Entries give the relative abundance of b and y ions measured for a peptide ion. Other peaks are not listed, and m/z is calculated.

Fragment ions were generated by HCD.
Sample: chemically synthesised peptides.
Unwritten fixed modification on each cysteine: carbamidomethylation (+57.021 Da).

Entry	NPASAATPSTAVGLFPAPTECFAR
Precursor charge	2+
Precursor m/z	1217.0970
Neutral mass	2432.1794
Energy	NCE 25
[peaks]
175.119 : 3 <y1>
212.103 : 12 <b2>
283.140 : 10 <b3>
370.172 : 11 <b4>
441.209 : 13 <b5>
512.246 : 41 <b6>
553.255 : 5 <y4>
613.294 : 57 <b7>
880.398 : 27 <y7>
910.954 : 8 <y17^2>
951.435 : 8 <y8>
961.477 : 4 <y18^2>
969.464 : 7 <b11>
1048.488 : 90 <y9>
1068.532 : 15 <b12>
1111.549 : 3 <y22^2>
1125.553 : 4 <b13>
1160.076 : 6 <y23^2>
1195.556 : 48 <y10>
1238.638 : 11 <b14>
1308.641 : 5 <y11>
1365.662 : 47 <y12>
1385.706 : 19 <b15>
1464.730 : 23 <y13>
1535.767 : 12 <y14>
1553.796 : 5 <b17>
1636.815 : 4 <y15>
1820.900 : 100 <y17>
1921.948 : 18 <y18>
1992.985 : 10 <y19>

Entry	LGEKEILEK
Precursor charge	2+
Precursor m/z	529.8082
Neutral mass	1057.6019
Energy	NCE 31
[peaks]
147.113 : 49 <y1>
171.113 : 19 <b2>
276.155 : 27 <y2>
300.155 : 9 <b3>
380.234 : 9 <y6^2>
389.239 : 19 <y3>
428.250 : 6 <b4>
444.755 : 11 <y7^2>
473.266 : 100 <y8^2>
502.324 : 17 <y4>
557.293 : 25 <b5>
631.366 : 30 <y5>
670.377 : 45 <b6>
759.461 : 31 <y6>
783.461 : 32 <b7>
888.504 : 19 <y7>
912.504 : 26 <b8>
945.525 : 53 <y8>

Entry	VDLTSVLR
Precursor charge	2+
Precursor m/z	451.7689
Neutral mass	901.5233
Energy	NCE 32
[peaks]
175.119 : 36 <y1>
215.103 : 36 <b2>
288.203 : 7 <y2>
387.271 : 7 <y3>
474.303 : 74 <y4>
575.351 : 100 <y5>
688.435 : 86 <y6>
803.462 : 82 <y7>